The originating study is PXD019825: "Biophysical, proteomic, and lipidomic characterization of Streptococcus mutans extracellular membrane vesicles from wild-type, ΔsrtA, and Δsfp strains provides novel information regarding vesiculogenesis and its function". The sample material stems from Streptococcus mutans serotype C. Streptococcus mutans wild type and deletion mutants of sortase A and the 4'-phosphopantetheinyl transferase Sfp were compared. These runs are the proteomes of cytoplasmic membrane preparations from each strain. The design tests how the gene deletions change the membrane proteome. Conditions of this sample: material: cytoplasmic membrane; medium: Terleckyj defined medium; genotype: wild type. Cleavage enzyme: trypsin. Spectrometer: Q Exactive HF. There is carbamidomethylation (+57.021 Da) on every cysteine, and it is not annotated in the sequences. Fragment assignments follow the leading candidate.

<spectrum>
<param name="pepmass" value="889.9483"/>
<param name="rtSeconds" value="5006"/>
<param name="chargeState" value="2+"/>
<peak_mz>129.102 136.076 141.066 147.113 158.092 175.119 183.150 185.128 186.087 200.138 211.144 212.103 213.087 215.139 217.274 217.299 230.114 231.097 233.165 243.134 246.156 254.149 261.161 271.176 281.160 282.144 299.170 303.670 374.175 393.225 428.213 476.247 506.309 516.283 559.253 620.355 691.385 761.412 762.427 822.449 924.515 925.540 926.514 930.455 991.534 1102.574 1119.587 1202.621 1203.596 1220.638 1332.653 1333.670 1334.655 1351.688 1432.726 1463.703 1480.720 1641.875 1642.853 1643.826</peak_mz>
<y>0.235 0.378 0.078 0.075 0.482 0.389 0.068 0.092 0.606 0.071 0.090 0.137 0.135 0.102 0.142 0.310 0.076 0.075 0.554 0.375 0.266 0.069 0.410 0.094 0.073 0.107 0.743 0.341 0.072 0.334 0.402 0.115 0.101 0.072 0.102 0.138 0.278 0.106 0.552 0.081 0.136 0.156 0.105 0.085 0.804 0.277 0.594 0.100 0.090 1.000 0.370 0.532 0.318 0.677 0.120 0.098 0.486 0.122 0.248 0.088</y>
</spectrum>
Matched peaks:
158.092  a2
175.119  y1
185.128  internal AL
186.087  b2
212.103  internal TQ-H2O
215.139  internal LE-CO
230.114  internal TQ
233.165  internal LF-CO
243.134  internal LE
246.156  y2
261.161  internal LF
271.176  a3
281.160  b3-H2O
282.144  b3-NH3
299.170  b3
374.175  internal LEM
393.225  y3
428.213  b4
506.309  y4
559.253  b5
620.355  y5
691.385  y6
762.427  y7
991.534  y9
1102.574  y10-NH3
1119.587  y10
1202.621  y11-H2O
1203.596  y11-NH3
1220.638  y11
1333.670  y12-H2O
1334.655  y12-NH3
1351.688  y12
1463.703  y13-NH3
1480.720  y13
Proposed sequence: NALEMTQTQAANLFAR [0.99]
Mods: none | Calculated mass: 1777.8781 Da | Mass error: +2.2 ppm | Share of listed intensity explained: 75% | Cleavages seen: 13 of 15 | From protein: HIT family protein (IGS65_005810, A0AAX1K104) | Position in protein: 49-64 | Measured neutral mass: 1777.882 Da | Residues the ladder does not order: N1-A2, T8-Q9